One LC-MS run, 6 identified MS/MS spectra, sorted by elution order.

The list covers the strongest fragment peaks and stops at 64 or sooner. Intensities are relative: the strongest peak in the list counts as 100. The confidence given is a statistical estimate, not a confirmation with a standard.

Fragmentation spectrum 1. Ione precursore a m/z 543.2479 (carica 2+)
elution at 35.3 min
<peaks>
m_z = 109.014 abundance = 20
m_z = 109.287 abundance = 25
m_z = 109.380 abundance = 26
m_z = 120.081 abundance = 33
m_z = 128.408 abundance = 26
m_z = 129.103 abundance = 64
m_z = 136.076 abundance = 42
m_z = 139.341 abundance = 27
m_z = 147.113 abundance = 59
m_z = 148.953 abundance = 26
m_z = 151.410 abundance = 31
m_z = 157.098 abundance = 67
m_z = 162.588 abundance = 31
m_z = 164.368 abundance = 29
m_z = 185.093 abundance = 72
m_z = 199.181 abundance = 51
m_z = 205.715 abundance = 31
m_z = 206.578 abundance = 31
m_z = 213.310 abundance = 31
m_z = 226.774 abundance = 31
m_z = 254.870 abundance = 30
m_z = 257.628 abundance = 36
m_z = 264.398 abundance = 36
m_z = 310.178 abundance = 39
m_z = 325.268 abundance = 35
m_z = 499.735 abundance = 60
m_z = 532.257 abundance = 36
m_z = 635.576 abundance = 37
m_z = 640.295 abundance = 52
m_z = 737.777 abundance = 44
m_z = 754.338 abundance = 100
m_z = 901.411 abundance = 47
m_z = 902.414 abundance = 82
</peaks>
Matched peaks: 754.338 y6, 185.093 b2, 157.098 a2, 129.103 y1-H2O, 499.735 y8++, 147.113 y1, 640.295 y5, 901.411 y7, 136.076 imm. Y, 310.178 y2, 120.081 imm. F
Peptide: SPFNSNEYK - 99%
Calculated mass: 1084.4825 Da

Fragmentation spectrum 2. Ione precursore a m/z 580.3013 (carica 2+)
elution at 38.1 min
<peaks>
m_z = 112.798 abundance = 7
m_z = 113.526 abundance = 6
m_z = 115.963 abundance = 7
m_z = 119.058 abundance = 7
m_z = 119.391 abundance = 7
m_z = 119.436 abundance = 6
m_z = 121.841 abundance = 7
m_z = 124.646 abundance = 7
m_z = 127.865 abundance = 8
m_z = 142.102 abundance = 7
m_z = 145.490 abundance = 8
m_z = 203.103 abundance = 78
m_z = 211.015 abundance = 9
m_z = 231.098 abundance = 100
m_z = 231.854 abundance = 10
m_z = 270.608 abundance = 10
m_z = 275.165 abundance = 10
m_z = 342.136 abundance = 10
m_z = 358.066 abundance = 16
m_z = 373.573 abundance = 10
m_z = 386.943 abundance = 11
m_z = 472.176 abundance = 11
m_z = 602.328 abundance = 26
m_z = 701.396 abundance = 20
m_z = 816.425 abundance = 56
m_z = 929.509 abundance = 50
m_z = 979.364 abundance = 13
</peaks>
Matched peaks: 231.098 b2, 203.103 a2, 816.425 y7, 929.509 y8, 602.328 y5, 701.396 y6
Peptide: TEIDVNNNIK - 90%
Calculated mass: 1158.5881 Da

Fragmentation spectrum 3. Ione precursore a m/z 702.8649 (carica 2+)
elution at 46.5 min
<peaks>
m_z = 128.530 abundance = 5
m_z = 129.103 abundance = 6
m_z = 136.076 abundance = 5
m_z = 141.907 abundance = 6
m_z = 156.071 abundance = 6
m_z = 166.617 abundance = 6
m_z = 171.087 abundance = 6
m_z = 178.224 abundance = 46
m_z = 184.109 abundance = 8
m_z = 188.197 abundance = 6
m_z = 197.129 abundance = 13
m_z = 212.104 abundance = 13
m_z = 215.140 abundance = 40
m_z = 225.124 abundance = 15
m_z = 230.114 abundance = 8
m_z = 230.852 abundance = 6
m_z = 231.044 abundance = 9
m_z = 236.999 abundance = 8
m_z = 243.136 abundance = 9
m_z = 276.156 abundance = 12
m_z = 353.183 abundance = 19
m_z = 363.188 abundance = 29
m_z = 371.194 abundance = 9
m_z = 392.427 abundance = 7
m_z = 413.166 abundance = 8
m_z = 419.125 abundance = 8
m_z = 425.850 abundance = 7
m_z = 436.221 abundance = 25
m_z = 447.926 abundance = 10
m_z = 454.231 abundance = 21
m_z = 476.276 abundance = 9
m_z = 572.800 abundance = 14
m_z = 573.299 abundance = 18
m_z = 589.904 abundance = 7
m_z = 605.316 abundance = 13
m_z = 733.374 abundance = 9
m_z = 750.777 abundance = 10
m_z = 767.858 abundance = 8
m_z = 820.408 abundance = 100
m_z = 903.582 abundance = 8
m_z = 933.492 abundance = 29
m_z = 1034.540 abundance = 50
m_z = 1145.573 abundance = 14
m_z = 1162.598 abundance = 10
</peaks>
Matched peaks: 820.408 y7, 1034.540 y9, 215.140 a2, 933.492 y8, 363.188 y3, 454.231 b4-H2O, 353.183 b3-H2O, 573.299 y10-H2O++ isotope, 225.124 b2-H2O, 1145.573 y10-NH3, 572.800 y10-H2O++, 605.316 y5, 212.104 internal-QT-H2O, 276.156 y2, 1162.598 y10, 733.374 y6, 243.136 b2, 371.194 b3, 476.276 y4, 230.114 internal-QT, 129.103 y1-H2O
Peptide: EIQTISQEISEK - 99%
Calculated mass: 1403.7144 Da

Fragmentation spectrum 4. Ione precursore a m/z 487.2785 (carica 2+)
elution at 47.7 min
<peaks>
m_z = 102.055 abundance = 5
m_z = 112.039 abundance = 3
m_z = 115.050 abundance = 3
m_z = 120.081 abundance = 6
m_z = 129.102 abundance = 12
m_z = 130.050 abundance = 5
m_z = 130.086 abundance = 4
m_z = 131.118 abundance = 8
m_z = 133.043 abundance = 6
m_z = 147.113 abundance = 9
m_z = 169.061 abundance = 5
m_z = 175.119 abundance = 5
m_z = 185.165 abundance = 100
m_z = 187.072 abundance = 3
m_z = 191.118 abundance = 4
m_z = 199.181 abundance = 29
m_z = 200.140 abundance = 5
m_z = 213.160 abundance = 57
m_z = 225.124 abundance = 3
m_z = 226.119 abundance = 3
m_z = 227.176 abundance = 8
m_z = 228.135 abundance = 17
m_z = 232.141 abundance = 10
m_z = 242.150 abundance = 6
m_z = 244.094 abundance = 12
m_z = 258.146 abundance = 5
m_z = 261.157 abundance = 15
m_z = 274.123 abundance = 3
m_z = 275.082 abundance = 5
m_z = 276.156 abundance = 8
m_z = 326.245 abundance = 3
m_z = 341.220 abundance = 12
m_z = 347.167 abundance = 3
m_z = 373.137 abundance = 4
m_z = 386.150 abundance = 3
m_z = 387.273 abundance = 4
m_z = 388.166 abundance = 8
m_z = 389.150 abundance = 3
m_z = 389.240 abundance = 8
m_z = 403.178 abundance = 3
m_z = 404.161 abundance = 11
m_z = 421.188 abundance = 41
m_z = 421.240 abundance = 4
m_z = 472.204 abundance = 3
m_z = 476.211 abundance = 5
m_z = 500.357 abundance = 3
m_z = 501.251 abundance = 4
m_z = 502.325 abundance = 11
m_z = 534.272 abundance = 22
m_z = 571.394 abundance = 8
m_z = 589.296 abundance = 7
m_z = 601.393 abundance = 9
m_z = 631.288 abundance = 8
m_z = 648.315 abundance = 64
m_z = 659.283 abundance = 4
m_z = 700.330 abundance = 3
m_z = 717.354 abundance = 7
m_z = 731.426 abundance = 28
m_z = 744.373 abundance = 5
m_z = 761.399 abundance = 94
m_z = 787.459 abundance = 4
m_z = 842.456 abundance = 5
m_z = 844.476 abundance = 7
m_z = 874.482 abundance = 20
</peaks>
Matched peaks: 185.165 a2, 761.399 y6, 648.315 y5, 213.160 b2, 421.188 y3, 199.181 internal-LI-CO, 534.272 y4, 874.482 y7, 228.135 internal-IN, 261.157 y2, 129.102 y1-H2O, 341.220 internal-LIN, 404.161 y3-NH3, 147.113 y1, 388.166 internal-NIC(cam), 227.176 internal-LI, 631.288 y5-NH3, 133.043 imm. C(cam), 275.082 internal-C(cam)N, 744.373 y6-NH3, 200.140 internal-IN-CO, 501.251 internal-INIC(cam), 130.086 y1-NH3, 274.123 internal-IC(cam), 326.245 b3, 403.178 y3-H2O
Peptide: VLINIC(cam)NK - 99%
Calculated mass: 972.5426 Da

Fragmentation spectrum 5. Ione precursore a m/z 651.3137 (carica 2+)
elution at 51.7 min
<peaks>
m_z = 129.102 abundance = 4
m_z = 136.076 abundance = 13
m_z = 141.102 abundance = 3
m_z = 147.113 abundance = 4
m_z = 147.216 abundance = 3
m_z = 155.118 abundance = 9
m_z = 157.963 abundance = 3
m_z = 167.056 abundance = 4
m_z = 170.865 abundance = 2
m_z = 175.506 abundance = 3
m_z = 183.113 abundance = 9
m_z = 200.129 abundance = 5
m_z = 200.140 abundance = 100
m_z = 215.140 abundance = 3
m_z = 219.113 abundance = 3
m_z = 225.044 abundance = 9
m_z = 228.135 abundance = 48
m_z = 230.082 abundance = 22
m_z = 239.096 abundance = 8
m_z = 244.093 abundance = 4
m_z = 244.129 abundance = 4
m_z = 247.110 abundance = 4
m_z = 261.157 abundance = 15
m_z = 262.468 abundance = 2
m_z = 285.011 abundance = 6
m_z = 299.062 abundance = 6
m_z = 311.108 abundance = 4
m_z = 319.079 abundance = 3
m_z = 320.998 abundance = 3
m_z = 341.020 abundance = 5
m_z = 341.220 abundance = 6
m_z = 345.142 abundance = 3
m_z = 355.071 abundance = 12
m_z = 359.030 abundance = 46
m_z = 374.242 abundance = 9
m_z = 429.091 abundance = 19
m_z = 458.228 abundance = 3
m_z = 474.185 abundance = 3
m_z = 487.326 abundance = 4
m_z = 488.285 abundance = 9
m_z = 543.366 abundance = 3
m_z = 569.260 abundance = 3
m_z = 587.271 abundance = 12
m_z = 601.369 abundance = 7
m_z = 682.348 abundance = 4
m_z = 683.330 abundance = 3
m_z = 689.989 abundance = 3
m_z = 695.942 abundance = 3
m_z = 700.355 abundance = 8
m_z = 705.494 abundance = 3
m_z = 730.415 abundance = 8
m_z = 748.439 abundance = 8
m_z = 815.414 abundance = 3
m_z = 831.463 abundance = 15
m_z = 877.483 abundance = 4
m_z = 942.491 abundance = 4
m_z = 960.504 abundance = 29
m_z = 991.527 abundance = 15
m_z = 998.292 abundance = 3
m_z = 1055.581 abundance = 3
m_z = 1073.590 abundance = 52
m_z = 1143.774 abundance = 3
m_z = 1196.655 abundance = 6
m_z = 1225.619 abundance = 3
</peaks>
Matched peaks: 261.157 y2, 991.527 y9, 136.076 imm. Y, 488.285 y5, 374.242 y3, 748.439 y7, 601.369 y6, 129.102 y1-H2O, 244.129 y2-NH3, 877.483 y8, 311.108 b2, 147.113 y1, 247.110 b2-CH4SO
Peptide: YM(ox)NEFLGGINK - 90%
Calculated mass: 1300.6122 Da
Apparently also in the isolation window: NIIETNELINK [z=2] - 228.135 b2, 341.220 b3, 487.326 y4, 730.415 y6, 831.463 y7, 960.504 y8, 1073.590 y9

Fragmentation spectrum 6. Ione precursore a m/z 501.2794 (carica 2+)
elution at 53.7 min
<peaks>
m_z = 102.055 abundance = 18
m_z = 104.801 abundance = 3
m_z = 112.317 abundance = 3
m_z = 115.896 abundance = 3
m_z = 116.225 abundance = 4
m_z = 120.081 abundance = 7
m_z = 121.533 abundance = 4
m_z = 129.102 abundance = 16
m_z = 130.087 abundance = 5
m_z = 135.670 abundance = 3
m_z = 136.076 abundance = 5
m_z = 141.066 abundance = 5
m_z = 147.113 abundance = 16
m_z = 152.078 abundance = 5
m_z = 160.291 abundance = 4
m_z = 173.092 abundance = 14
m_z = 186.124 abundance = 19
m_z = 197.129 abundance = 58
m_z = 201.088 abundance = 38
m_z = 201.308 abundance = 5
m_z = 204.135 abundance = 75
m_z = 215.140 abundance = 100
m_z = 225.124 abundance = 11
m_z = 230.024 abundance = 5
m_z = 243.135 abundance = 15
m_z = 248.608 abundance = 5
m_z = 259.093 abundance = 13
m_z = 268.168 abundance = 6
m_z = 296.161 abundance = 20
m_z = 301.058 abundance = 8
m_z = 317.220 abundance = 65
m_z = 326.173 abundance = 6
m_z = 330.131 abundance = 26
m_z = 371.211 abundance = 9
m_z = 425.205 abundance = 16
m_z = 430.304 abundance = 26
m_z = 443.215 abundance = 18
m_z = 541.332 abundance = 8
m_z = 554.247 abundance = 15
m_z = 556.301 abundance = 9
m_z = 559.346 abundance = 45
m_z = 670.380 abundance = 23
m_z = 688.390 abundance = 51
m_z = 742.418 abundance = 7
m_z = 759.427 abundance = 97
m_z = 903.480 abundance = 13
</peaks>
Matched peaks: 215.140 a2, 759.427 y7, 204.135 y2, 317.220 y3, 688.390 y6, 559.346 y5, 201.088 internal-AE, 330.131 internal-AEE, 430.304 y4, 670.380 y6-H2O, 296.161 b3-H2O, 186.124 y2-H2O, 443.215 b4, 102.055 a1, 425.205 b4-H2O, 129.102 y1-H2O, 147.113 y1, 243.135 b2, 554.247 b5-H2O, 173.092 internal-AE-CO, 259.093 internal-EE, 225.124 b2-H2O, 371.211 y7-H2O++, 541.332 y5-H2O, 130.087 y1-NH3
Peptide: ELAEEILGK - 99%
Calculated mass: 1000.5441 Da

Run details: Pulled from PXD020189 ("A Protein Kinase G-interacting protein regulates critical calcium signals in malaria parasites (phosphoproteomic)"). organism=Plasmodium berghei ANKA. Proteins were subjected to digestion with trypsin. The spectra were recorded on Orbitrap Fusion Lumos.